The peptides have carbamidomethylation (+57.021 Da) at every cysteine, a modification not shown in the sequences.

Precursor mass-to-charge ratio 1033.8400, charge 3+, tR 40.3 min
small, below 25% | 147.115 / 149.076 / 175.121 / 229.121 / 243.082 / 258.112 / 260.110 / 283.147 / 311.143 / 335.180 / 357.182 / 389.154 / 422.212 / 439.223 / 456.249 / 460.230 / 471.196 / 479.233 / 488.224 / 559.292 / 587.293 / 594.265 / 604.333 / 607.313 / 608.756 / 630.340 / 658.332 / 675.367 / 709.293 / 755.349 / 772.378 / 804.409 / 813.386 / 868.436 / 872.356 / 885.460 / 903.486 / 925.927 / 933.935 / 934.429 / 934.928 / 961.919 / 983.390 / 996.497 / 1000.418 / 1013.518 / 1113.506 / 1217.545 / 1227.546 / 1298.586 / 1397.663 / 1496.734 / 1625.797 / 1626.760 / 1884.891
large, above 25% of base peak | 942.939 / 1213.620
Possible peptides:
* (+42.01)-ESFLDISRPKMQEVVANLQYDDGSGMK (confidence 98%)
Modified residues: acetylation on the N-terminus
Formula: C133H211N35O46S2
Monoisotopic mass: 3098.4689 Da
Share of listed intensity explained: 46%
Measured neutral mass: 3098.498 Da
Marked peaks: 147.115: y1; 335.180: y3; 357.182: int(QEV); 389.154: int(MQE); 422.212: y4; 456.249: int(QEVV); 479.233: y5; 488.224: int(MQEV); 594.265: y6; 709.293: y7; 813.386: y15²⁺; 872.356: y8; 933.935: y17-H2O²⁺; 934.429: y17-NH3²⁺; 934.928: y17-NH3²⁺+i; 942.939: y17²⁺; 983.390: y9-NH3; 1000.418: y9; 1113.506: y10; 1227.546: y11; 1298.586: y12; 1397.663: y13; 1496.734: y14

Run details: Organism(s): Homo sapiens. Ion dissociation was performed by HCD.